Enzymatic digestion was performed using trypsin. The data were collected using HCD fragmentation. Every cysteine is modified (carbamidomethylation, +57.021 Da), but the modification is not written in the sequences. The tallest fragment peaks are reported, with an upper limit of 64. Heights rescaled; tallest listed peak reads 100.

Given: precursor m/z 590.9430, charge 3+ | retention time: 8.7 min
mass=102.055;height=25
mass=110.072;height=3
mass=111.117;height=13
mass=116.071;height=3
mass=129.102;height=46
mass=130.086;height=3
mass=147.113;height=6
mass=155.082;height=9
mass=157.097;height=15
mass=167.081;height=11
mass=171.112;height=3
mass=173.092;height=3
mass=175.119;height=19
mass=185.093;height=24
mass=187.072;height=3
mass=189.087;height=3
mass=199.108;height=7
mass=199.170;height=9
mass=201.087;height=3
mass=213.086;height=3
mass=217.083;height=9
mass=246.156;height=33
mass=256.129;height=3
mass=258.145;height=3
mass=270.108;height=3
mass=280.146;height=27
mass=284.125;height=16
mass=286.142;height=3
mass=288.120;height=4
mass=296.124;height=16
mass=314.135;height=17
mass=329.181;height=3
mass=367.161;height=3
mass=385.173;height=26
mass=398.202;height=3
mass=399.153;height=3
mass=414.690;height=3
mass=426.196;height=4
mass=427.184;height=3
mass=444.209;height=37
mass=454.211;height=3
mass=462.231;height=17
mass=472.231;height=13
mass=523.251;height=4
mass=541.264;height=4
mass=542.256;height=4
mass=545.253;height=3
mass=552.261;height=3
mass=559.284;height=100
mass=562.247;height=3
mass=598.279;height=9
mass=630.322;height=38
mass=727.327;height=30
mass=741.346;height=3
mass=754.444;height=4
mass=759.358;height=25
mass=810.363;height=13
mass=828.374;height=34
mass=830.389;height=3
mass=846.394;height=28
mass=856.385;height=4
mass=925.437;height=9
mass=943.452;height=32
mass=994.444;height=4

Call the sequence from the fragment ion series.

The uncharged mass of the precursor at m/z 590.9430 (3+) is 1769.807 Da.

In the y series, reading runs from the C-terminus and begins at water plus a proton (19.018):
y1 175.119: +156.101 = R
y2 246.156: +71.037 = A
y4 462.231: +216.075 = possibly D + T, or E + S (order not shown)
y5 559.284: +97.053 = P
y6 630.322: +71.038 = A
y7 759.358: +129.036 = E
y8 846.394: +87.036 = S
y9 943.452: +97.058 = P
How far from the last y ion to MH+? 827.36 = a gap, left open

b series, reading in from the N-terminus, initial value a proton (1.007):
b2 258.145: +257.138 = possibly E + K, or R + T (order not shown)
b3 329.181: +71.036 = A
b4 444.209: +115.028 = D
b5 541.264: +97.055 = P
b6 598.279: +57.015 = G
b7 727.327: +129.048 = E
b8 828.374: +101.047 = T

Result: <gap 257.138>ADPGETPSEAP<gap 216.075>AR, incomplete where a mass is shown.

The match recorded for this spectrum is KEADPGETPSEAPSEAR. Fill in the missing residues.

257.138 = KE (calculated 257.138)
216.075 = SE (calculated 216.075)
Its calculated mass is 1769.807 Da, and the precursor gives 1769.807.

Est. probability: 0.99
Fragment matches:
- imm. E, 102.055
- int(PG), 155.082
- int(PS-CO), 157.097
- int(PS-H2O), 167.081
- int(TP-CO), 171.112
- int(EA-CO), 173.092
- y1, 175.119
- int(PS), 185.093
- int(AD), 187.072
- int(SE-CO), 189.087
- int(TP), 199.108
- int(EA), 201.087
- int(DP), 213.086
- int(SE), 217.083
- y2, 246.156
- int(APS), 256.129
- b2, 258.145
- int(DPG), 270.108
- y5++, 280.146
- int(ADP), 284.125
- int(TPS), 286.142
- int(GET), 288.120
- int(PSE-H2O), 296.124
- int(PSE), 314.135
- b3, 329.181
- int(PGET), 385.173
- int(DPGE), 399.153
- b8++, 414.690
- b4-H2O, 426.196
- b4-NH3, 427.184
- b4, 444.209
- b9-H2O++, 454.211
- y4, 462.231
- y9++, 472.231
- b5-H2O, 523.251
- b5, 541.264
- y5-NH3, 542.256
- y5, 559.284
- b11-H2O++, 562.247
- b6, 598.279
- y6, 630.322
- b7, 727.327
- y7-H2O, 741.346
- y7, 759.358
- b8-H2O, 810.363
- b8, 828.374
- y8, 846.394
- y9, 943.452
- b10-H2O, 994.444